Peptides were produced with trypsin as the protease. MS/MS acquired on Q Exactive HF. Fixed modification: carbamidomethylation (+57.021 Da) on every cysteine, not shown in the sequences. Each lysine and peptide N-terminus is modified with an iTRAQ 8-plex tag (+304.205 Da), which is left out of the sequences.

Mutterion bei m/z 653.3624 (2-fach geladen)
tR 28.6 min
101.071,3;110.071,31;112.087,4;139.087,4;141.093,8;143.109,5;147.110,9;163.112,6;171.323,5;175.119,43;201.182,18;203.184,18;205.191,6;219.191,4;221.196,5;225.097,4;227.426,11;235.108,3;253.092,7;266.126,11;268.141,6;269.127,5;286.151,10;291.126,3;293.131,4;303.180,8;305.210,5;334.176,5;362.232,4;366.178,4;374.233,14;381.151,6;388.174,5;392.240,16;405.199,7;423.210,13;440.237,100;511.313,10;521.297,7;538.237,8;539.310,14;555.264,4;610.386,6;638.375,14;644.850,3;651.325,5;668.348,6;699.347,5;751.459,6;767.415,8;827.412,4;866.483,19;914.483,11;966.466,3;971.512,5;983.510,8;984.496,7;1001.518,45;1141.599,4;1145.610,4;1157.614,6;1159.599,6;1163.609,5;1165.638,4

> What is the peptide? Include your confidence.
SFVIDHQR
Estimated confidence: 99%

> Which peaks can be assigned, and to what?
101.071 imm. Q | 110.071 imm. H | 112.087 imm. R-NH3 | 175.119 y(1) | 225.097 internal DH-CO | 253.092 internal DH | 266.126 internal HQ | 269.127 y(4)-H2O++ | 286.151 y(2)-NH3 | 303.180 y(2) | 305.210 tag ion | 366.178 internal IDH | 381.151 internal DHQ | 392.240 b(1) | 423.210 y(3)-NH3 | 440.237 y(3) | 511.313 a(2) | 521.297 b(2)-H2O | 538.237 y(4)-NH3 | 539.310 b(2) | 555.264 y(4) | 610.386 a(3) | 638.375 b(3) | 644.850 p-NH3++ | 651.325 y(5)-NH3 | 668.348 y(5) | 751.459 b(4) | 767.415 y(6) | 866.483 b(5) | 914.483 y(7)

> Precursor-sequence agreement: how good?
The theoretical m/z is 653.3645, which gives an error of -3.2 ppm.

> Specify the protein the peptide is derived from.
Serine palmitoyltransferase 1 (SPTLC1, A0A452EWM6), residues 329 to 336; the same sequence is also encoded elsewhere (other genes: 3).

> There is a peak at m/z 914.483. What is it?
At m/z 914.483 the ion is y(7), which denotes the last 7 residues (FVIDHQR), charge 1+.